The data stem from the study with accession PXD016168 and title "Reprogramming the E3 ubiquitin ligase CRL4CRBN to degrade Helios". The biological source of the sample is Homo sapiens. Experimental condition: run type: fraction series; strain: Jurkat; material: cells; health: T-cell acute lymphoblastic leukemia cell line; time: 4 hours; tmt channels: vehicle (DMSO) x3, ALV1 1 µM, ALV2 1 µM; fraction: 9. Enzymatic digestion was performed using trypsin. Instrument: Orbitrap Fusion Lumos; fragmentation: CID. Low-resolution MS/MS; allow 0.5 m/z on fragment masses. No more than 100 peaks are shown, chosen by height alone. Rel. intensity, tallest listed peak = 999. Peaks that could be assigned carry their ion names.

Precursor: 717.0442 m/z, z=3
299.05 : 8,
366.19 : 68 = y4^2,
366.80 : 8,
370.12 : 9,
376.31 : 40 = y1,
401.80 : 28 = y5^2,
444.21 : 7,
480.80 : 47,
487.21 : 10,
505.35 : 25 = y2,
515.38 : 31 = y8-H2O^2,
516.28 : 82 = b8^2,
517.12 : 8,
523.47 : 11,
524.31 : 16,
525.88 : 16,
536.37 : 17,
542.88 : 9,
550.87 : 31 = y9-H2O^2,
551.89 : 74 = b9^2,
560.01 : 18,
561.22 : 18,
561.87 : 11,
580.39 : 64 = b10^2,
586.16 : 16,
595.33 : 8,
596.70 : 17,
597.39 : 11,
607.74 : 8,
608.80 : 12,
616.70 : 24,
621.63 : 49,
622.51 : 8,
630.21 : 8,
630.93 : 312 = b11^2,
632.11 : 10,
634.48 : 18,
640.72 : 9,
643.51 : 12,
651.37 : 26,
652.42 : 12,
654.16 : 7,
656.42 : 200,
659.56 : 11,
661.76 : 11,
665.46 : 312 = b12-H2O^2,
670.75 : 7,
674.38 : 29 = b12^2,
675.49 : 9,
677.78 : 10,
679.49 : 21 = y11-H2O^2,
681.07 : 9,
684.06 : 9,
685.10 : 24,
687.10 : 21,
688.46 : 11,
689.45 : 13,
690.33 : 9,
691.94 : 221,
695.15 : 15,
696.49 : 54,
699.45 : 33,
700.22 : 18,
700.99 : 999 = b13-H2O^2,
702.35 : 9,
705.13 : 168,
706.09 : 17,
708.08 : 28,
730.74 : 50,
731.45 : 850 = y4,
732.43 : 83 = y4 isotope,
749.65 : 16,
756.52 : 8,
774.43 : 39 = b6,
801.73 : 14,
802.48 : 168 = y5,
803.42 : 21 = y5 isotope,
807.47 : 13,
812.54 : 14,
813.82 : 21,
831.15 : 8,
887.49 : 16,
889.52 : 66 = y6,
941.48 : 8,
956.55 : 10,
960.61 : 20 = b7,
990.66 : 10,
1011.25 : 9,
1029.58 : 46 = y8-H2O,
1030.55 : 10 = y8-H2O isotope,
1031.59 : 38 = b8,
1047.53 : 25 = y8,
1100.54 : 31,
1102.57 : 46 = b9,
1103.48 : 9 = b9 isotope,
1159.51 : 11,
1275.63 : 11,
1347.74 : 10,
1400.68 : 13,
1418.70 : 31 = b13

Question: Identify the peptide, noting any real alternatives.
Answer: (tmt)-DVGSSVWAAGTSAPEEK(tmt), very high